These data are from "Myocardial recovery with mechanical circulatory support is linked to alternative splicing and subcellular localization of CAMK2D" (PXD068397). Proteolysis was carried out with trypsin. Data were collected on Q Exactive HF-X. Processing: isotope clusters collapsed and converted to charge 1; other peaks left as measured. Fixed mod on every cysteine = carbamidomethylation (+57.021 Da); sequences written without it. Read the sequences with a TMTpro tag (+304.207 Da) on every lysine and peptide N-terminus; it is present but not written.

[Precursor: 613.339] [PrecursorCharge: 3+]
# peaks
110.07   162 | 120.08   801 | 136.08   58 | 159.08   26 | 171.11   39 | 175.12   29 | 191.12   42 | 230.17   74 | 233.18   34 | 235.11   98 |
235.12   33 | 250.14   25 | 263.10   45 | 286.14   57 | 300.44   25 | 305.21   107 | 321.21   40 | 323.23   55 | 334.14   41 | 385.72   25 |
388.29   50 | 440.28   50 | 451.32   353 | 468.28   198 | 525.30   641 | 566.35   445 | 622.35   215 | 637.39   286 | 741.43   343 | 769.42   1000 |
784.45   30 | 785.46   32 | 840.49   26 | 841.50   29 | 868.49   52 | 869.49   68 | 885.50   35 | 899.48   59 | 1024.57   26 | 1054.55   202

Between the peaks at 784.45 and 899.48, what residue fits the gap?
Subtraction gives 115.03, which matches the residue mass of aspartate (D) (115.03).

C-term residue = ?
Lysine, symbol K.

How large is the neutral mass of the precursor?
(m/z − 1.00728) × 3 = 1836.995 Da.

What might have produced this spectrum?
YGPFVADFADK [99%]

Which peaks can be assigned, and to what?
{"120.08": "imm(F)", "136.08": "imm(Y)", "171.11": "internal VA", "235.11": "internal DF-CO", "263.10": "internal DF", "286.14": "internal VAD", "305.21": "whole tag", "334.14": "internal ADF", "440.28": "a_1", "451.32": "y_1", "468.28": "b_1", "525.30": "b_2", "566.35": "y_2", "622.35": "b_3", "637.39": "y_3", "741.43": "a_4", "769.42": "b_4", "784.45": "y_4", "840.49": "a_5", "868.49": "b_5", "899.48": "y_5", "1054.55": "b_7"}